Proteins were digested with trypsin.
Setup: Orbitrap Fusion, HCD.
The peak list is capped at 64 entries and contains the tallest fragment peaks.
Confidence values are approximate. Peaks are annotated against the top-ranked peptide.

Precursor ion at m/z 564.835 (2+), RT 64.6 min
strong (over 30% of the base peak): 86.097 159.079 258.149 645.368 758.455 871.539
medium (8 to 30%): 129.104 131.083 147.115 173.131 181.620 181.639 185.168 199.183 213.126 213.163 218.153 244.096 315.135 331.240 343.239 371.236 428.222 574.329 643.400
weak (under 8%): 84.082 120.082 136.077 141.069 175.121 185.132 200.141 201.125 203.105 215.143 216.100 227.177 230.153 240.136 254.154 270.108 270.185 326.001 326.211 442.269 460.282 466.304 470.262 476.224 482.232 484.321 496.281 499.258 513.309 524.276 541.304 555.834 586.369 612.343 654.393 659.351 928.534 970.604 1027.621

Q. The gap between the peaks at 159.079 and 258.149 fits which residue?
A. The residue matching the gap of 99.070 is valine (V), residue mass 99.068.

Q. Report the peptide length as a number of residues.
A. 11 residues in total.

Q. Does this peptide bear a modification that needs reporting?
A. Modifications to report: none.

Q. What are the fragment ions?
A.
147.115  y1
218.153  y2
331.240  y3
460.282  y4
574.329  y5
645.368  y6
758.455  y7
871.539  y8
970.604  y9
1027.621  y10
159.079  b2
258.149  b3
371.236  b4
484.321  b5
129.104  y1-H2O
200.141  y2-H2O
201.125  y2-NH3
442.269  y4-H2O
141.069  b2-H2O
240.136  b3-H2O
466.304  b5-H2O
131.083  a2
230.153  a3
343.239  a4
555.834  prec-H2O++
185.132  LA internal
185.168  VL-CO internal
199.183  LL-CO internal
213.163  VL internal
216.100  NE-CO internal
227.177  LL internal
244.096  NE internal
270.185  GVL internal
315.135  ANE internal
428.222  LANE internal
84.082  imm K-NH3
86.097  imm L/I

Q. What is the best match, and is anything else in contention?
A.
* TGVLLANELAK 0.99

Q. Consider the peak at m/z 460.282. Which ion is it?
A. The ion at m/z 460.282 is y4, corresponding to the last 4 residues (ELAK), charge 1+.

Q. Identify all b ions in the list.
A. b2, b3, b4 and b5.